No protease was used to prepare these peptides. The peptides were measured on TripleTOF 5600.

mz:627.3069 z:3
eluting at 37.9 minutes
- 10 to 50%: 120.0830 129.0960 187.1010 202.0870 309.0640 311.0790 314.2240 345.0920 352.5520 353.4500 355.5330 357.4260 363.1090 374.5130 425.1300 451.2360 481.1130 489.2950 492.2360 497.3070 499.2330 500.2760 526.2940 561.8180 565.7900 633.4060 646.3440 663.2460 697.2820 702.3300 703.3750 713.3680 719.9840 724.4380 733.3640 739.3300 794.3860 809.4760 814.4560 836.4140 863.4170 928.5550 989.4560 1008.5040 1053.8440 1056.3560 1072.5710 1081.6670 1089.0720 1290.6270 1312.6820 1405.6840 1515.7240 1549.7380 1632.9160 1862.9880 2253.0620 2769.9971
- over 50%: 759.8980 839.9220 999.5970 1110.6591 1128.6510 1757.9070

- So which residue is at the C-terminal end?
  Glycine, G.

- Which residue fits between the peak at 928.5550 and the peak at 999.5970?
  Spacing 71.0420 -> alanine (A), residue mass 71.0371.

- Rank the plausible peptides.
  SNGCINYEAFVRHILSG - very high

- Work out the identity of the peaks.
  526.2940 y5 | 928.5550 y8 | 999.5970 y9 | 500.2760 y9^2 | 1128.6510 y10 | 646.3440 y11^2 | 1405.6840 y12 | 703.3750 y12^2 | 759.8980 y13^2 | 839.9220 y15^2 | 202.0870 b2 | 345.0920 b4-17 | 794.3860 b14-17^2 | 120.0830 immonium F

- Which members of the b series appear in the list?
  b2.

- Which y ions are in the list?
  y5, y8, y9, y10, y11, y12, y13 and y15.

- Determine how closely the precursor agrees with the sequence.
  Since the calculated m/z is 627.3088, the error works out to -3.1 ppm.